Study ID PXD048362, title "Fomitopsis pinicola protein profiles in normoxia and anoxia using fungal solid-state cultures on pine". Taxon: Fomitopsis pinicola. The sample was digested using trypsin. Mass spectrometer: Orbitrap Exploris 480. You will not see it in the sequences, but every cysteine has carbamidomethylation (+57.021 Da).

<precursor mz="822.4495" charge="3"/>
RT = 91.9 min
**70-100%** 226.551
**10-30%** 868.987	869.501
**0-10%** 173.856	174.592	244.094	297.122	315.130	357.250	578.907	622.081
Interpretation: ENALAMVPTLDGELEKGVQLPLK (tentative)
Precursor neutral mass: 2464.327 Da
Marked peaks:
  868.987 y16++
  357.250 y3
  315.130 b3
  297.122 b3-H2O
  244.094 b2